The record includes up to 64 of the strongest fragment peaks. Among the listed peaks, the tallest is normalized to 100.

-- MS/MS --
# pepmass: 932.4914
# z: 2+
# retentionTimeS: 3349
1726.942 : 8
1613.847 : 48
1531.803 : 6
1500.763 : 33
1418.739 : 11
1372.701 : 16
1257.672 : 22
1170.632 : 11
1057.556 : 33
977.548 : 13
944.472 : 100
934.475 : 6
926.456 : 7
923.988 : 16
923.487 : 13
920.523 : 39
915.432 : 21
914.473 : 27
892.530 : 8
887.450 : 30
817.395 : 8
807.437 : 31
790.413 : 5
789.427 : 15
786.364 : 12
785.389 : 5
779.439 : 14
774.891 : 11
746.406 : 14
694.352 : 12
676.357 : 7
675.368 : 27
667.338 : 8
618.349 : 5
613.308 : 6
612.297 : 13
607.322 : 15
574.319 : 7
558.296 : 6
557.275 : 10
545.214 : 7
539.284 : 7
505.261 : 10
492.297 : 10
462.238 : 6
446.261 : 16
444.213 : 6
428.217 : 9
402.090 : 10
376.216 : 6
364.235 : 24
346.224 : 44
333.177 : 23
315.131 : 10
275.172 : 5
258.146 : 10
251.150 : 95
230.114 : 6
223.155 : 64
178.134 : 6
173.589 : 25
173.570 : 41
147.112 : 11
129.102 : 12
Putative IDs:
1. HLIGADSLIGPDTQIGEK, 0.99
PTMs: none; Formula: C81H134N22O28; Monoisotopic mass: 1862.9738 Da; Precursor error: -3.0 ppm; Bond coverage: 14 of 17; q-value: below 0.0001; Protein: Translation initiation factor eIF2B subunit gamma (Eif2b3, B1AUN2); Location: 350-367
Annotation:
147.112,y(1)+
333.177,y(3)+
446.261,y(4)+
574.319,y(5)+
675.368,y(6)+
887.450,y(8)+
944.472,y(9)+
1057.556,y(10)+
1170.632,y(11)+
1257.672,y(12)+
1372.701,y(13)+
1500.763,y(15)+
1613.847,y(16)+
1726.942,y(17)+
251.150,b(2)+
364.235,b(3)+
492.297,b(5)+
607.322,b(6)+
694.352,b(7)+
807.437,b(8)+
920.523,b(9)+
977.548,b(10)+
1418.739,b(14)+
1531.803,b(15)+
129.102,y(1)-H2O+
258.146,y(2)-H2O+
926.456,y(9)-H2O+
346.224,b(3)-H2O+
789.427,b(8)-H2O+
223.155,a(2)+
779.439,a(8)+
892.530,a(9)+
923.487,prec-H2O++
923.988,prec-NH3++
230.114,internal TQ
428.217,internal QIGE
612.297,internal PDTQIG

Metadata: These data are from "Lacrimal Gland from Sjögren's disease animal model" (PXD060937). The sample analysed here came from Mus musculus. Recorded for this sample: material: lacrimal gland; strain: BALB/c; health: healthy control; time: 38 weeks of age; extract: urea lysate, S-Trap tryptic digest. Digestion was done with trypsin. Data were collected with HCD fragmentation on Orbitrap Fusion ETD.